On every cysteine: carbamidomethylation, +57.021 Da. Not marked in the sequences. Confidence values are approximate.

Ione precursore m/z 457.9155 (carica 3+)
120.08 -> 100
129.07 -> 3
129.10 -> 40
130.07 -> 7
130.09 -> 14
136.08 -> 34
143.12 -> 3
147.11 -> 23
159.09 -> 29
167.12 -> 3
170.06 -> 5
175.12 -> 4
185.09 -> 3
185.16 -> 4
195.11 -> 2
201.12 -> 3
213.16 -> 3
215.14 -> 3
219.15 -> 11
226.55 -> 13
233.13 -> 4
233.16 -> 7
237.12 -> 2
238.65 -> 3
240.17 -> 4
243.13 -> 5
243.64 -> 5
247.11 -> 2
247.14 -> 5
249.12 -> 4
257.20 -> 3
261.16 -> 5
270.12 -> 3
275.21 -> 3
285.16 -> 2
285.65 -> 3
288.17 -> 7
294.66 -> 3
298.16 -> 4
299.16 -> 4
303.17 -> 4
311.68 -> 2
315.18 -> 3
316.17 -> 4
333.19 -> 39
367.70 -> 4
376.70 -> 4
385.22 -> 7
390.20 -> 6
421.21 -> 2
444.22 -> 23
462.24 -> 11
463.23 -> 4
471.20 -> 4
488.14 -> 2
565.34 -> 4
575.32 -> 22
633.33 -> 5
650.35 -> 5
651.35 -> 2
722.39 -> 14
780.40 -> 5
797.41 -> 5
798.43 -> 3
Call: KKYTEFLEWK (99%)
Chemical formula: C67H98N14O17
Precursor error: +0.9 ppm
Matched intensity: 71%
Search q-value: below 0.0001
Protein's organism: Fervidobacterium pennivorans
Observed mass: 1370.725 Da
Fragment annotation: 147.11 is y1; 333.19 is y2; 462.24 is y3; 575.32 is y4; 722.39 is y5; 257.20 is b2; 129.10 is b2^2; 261.16 is b4^2; 650.35 is b5; 797.41 is b6; 130.09 is y1-17; 315.18 is y2-18; 316.17 is y2-17; 444.22 is y3-18; 240.17 is b2-17; 633.33 is b5-17; 780.40 is b6-17; 215.14 is internal LE-28; 243.13 is internal LE; 390.20 is internal EFL; 120.08 is imm. F; 136.08 is imm. Y; 159.09 is imm. W

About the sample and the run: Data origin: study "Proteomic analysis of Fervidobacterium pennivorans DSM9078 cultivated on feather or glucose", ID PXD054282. Taxon: Fervidobacterium pennivorans DSM 9078. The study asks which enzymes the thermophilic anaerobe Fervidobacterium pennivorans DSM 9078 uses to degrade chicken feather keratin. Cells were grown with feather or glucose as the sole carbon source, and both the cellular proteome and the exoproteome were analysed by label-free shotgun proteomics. Sample details: strain: DSM 9078; genome: CP003260. Peptides were generated by digestion with trypsin. Measurements were performed with Orbitrap Exploris 480 as the instrument.